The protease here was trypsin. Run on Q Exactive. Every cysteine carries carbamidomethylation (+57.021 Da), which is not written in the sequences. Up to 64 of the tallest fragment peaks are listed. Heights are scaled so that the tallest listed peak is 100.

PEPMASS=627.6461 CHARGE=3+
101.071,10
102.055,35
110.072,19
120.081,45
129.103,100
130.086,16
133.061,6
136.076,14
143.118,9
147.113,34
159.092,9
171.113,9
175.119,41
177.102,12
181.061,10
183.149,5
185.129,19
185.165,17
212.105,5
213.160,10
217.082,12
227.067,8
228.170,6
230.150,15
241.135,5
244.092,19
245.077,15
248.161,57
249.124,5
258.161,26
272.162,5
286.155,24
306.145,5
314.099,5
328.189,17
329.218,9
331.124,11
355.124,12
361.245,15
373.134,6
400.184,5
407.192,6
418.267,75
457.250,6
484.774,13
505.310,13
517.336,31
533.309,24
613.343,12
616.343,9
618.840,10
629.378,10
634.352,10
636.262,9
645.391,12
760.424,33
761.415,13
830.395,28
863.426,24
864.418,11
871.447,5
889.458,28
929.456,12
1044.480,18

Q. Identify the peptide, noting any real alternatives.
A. KVTGFTNDEEDQVGLTK (99%)

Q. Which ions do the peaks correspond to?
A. imm(Q) = 101.07; imm(E) = 102.06; imm(F) = 120.08; y1-H2O = 129.10; y1-NH3 = 130.09; internal-GL-CO = 143.12; y1 = 147.11; internal-GL = 171.11; internal-DE-CO = 217.08; internal-DE-H2O = 227.07; b2 = 228.17; y2-H2O = 230.15; internal-DQ = 244.09; internal-DE = 245.08; y2 = 248.16; internal-FT = 249.12; internal-GLT = 272.16; internal-TGF = 306.15; b3 = 329.22; internal-TND = 331.12; internal-EDQ-H2O = 355.12; y3 = 361.25; internal-EDQ = 373.13; internal-DQVG = 400.18; internal-TGFT = 407.19; y4 = 418.27; a5 = 505.31; y5 = 517.34; b5 = 533.31; b6-H2O = 616.34; b6 = 634.35; y6 = 645.39; y7 = 760.42; b8 = 863.43; y8-H2O = 871.45; y8 = 889.46